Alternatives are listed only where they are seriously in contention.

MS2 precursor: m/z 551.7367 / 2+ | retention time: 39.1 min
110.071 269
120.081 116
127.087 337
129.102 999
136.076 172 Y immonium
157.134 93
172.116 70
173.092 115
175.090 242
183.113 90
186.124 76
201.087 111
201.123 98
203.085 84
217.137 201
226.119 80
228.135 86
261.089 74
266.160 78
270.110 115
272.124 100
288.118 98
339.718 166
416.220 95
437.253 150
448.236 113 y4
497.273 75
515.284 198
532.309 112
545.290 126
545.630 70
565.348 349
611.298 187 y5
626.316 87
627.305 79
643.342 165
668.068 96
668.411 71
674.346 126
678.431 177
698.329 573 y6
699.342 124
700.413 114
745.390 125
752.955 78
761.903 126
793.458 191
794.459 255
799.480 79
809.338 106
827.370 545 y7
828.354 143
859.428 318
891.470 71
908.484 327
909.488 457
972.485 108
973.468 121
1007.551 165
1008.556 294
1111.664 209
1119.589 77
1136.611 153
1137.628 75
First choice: SGMESYCVRA (90%)
PTMs: none
Theoretical neutral mass: 1101.4583 Da
Precursor mass error: +0.5 ppm
Intensity explained: 14%
Backbone bonds with an ion: 4 of 9
Neutral mass: 1101.459 Da
Likely also present: KGTEVQVDDIKRVY (3+, m/z 550.63): 186.12 b2 | 437.25 y3 | 515.28 b5 | 565.35 y4 | 643.34 b6 | 678.43 y5 | 793.46 y6 | 908.48 y7 | 1007.55 y8

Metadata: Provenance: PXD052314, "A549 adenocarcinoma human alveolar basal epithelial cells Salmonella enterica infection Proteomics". The study covers Escherichia coli and Homo sapiens. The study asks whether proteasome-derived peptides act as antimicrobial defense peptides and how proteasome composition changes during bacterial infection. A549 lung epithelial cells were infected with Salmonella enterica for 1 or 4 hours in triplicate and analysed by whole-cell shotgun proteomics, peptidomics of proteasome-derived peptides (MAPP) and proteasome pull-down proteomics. Prep note: protease digestion skipped. Precursors were fragmented using HCD; instrument: Orbitrap Exploris 480.